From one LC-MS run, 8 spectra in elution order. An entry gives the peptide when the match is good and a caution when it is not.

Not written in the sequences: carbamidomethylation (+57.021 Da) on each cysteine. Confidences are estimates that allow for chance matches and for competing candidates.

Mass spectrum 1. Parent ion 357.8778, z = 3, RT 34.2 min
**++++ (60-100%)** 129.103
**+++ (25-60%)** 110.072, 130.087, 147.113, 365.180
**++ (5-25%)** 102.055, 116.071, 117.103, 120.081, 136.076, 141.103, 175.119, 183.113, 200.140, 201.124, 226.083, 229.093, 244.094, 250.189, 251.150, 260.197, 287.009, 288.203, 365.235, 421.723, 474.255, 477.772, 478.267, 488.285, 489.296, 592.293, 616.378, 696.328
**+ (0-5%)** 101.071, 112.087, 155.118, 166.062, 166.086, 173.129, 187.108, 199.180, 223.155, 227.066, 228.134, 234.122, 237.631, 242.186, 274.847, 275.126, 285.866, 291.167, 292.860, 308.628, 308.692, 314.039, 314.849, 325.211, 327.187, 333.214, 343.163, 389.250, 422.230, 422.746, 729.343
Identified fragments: y1 +K at 147.113, y2 +L at 260.197, y4 +NN at 488.285, y5 +K at 616.378, y5++ at 308.692, y6++ +I at 365.235, y7++ +D at 422.746, b2 +VQ at 228.134, b3 +D at 343.163, y1-H2O at 129.103, y1-NH3 at 130.087, y2-H2O at 242.186, y8-H2O++ at 477.772, y8-NH3++ at 478.267, a2 at 200.140, imm. Q at 101.071
Putative IDs:
#1 VQDIKNNLK (0.99)
Error: +2.9 ppm

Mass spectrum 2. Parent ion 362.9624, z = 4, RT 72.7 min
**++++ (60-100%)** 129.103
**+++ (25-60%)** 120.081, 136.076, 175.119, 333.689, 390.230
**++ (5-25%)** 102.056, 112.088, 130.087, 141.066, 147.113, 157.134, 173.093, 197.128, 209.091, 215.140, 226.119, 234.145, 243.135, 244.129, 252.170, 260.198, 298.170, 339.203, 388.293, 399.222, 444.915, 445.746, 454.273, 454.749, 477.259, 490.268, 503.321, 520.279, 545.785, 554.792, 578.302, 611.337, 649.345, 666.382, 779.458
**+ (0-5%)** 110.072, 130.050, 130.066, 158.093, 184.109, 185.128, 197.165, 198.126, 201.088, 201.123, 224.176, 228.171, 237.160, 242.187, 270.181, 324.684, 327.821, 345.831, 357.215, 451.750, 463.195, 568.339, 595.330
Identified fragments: y1 +R at 175.119, y4 +TYR at 595.330, y4++ at 298.170, y5++ +A at 333.689, y6 +I at 779.458, y6++ at 390.230, y7++ +E at 454.749, y8++ +A at 490.268, y9++ +E at 554.792, y10++ +L at 611.337, b2 +VK at 228.171, y1-NH3 at 158.093, y3-NH3 at 477.259, y4-NH3 at 578.302, y5-NH3 at 649.345, y5-H2O++ at 324.684, y7-H2O++ at 445.746, y9-H2O++ at 545.785, y11-H2O++ at 666.382, internal IA-CO at 157.134, internal AT at 173.093, internal IA at 185.128, internal EA at 201.088, internal LE-CO at 215.140, internal KL at 242.187, internal LE at 243.135, imm. E at 102.056, imm. R-NH3 at 112.088, imm. Y at 136.076
Putative IDs:
#1 VKLEAEIATYRR (0.99)
Error: +4.0 ppm

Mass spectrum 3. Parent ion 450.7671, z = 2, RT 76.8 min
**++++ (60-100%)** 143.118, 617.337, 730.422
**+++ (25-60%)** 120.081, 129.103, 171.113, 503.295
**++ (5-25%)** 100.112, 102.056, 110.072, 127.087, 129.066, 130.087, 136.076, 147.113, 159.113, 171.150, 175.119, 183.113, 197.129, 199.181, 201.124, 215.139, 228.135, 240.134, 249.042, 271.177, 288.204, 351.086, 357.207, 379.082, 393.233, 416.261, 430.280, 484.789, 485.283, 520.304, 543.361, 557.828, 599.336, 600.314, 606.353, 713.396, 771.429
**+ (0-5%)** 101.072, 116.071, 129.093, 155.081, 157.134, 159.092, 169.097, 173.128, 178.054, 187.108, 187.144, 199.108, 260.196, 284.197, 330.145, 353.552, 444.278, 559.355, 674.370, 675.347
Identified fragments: no assignments
Putative IDs: not identified

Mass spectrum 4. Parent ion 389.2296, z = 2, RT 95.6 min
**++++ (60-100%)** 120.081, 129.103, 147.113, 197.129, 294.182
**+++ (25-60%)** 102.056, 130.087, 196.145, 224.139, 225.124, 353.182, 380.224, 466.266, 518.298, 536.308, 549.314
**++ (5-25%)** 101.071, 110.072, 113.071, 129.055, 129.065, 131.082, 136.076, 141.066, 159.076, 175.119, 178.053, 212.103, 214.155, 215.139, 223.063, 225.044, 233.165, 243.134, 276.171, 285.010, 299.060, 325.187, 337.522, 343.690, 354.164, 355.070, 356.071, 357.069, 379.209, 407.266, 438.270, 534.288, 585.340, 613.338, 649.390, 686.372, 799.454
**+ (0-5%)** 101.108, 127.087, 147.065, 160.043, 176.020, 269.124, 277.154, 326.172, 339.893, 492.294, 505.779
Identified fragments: no assignments
Putative IDs: no confident match

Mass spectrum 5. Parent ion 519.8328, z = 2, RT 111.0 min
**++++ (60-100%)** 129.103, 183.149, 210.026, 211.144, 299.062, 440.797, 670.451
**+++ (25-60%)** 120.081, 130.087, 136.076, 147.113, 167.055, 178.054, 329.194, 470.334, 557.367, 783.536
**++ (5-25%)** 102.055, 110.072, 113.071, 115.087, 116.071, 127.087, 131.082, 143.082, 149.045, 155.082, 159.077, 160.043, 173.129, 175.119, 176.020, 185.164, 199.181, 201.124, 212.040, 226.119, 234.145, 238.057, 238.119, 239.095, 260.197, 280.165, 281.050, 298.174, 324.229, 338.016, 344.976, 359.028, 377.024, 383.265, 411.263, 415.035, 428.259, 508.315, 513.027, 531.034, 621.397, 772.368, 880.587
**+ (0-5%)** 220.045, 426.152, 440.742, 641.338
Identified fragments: y1 +K at 147.113, y2 +I at 260.197, y4 +PL at 470.334, y5 +S at 557.367, y6 +I at 670.451, y7 +L at 783.536, y8 +P at 880.587, y8++ at 440.797, b2 +GT at 159.077, y1-H2O at 129.103, y1-NH3 at 130.087, y7-H2O++ at 383.265, b3-H2O at 238.119, a2 at 131.082, internal ISP-H2O at 280.165, internal ISP at 298.174, internal PLI at 324.229, internal PLIS at 411.263, internal PLISP at 508.315, internal PLISPL at 621.397
Putative IDs:
#1 GTPLISPLIK (0.99)
Error: +2.5 ppm

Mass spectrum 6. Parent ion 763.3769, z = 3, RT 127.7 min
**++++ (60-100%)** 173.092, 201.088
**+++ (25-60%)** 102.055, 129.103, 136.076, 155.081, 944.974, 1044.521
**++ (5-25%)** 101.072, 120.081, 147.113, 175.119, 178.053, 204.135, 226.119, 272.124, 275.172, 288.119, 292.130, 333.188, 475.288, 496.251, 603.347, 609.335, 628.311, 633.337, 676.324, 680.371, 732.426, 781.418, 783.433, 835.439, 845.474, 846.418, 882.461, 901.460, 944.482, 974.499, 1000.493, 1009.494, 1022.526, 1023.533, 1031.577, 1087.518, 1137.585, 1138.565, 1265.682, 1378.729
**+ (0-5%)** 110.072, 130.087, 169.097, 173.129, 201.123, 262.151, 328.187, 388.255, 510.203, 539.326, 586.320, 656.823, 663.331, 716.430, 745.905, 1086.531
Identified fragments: y1 +K at 147.113, y2 +G at 204.135, y3 +A at 275.172, y4 +L at 388.255, y5 +S at 475.288, y6 +Q at 603.347, y7 +L at 716.430, y8 +E at 845.474, y10 +YE at 1137.585, y11 +K at 1265.682, y11++ at 633.337, y14++ +YQI at 835.439, y16++ +SM at 944.482, y18++ +AE at 1044.521, b2 +AE at 201.088, b3 +A at 272.124, y1-H2O at 129.103, y1-NH3 at 130.087, y6-NH3 at 586.320, y17-NH3++ at 1000.493, a2 at 173.092, internal SL-CO at 173.129, internal SL at 201.123, internal AES at 288.119, internal YQ at 292.130, internal SMYQ at 510.203, imm. Q at 101.072, imm. E at 102.055, imm. Y at 136.076
Putative IDs:
#1 AEAESMYQIKYEELQSLAGK (0.99)
Error: +2.0 ppm

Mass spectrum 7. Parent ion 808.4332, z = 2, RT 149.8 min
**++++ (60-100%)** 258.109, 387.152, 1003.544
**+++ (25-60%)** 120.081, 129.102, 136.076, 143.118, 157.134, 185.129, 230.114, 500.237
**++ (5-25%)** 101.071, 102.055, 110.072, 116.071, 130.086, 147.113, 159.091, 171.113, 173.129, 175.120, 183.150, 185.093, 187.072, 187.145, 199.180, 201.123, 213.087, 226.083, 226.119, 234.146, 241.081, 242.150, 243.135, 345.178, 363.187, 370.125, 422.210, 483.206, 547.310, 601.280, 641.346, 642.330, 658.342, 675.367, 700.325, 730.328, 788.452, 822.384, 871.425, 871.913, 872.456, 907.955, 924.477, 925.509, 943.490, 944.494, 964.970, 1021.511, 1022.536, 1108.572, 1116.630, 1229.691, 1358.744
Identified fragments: no assignments
Putative IDs: no reliable match

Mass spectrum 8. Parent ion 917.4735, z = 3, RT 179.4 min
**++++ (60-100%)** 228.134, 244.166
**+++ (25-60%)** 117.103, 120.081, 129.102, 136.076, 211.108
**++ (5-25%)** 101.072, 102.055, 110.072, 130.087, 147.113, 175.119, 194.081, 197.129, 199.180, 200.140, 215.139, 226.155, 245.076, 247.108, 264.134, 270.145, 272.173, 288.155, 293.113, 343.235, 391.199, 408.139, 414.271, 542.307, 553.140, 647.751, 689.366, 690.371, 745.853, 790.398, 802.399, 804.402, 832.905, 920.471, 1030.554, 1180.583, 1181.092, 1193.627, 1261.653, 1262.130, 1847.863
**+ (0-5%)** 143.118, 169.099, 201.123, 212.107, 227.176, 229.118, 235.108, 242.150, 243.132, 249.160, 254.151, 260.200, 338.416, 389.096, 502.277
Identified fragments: y1 +K at 147.113, y2 +P at 244.166, y3 +V at 343.235, y4 +A at 414.271, y8 at 920.471, y11 +EVL at 1261.653, y22++ at 1262.130, b2 +VQ at 228.134, b3 +Y at 391.199, y1-H2O at 129.102, y1-NH3 at 130.087, y2-H2O at 226.155, b2-NH3 at 211.108, a2 at 200.140, internal VP at 197.129, internal VE-CO at 201.123, internal VE at 229.118, internal AY at 235.108, internal DE at 245.076, internal YE at 293.113, internal YDE at 408.139, imm. Q at 101.072, imm. E at 102.055, imm. H at 110.072, imm. Y at 136.076
Putative IDs:
#1 VQYTAYEEGVHLVEVLYDEVAVPK (0.90)
Error: +4.9 ppm

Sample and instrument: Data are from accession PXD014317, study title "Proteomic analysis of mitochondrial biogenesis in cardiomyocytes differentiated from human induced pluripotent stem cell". Organisms in this study: Homo sapiens and Mus musculus. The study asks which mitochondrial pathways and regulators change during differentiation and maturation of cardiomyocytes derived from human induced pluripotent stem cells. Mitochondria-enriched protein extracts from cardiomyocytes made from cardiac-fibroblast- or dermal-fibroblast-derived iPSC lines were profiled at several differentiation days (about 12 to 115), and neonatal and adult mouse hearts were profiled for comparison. Experimental condition: material: iPSC-derived cardiomyocytes; time: day 17 of differentiation; extract: mitochondria-enriched protein extract. Protease: trypsin. The spectra were recorded on Q Exactive.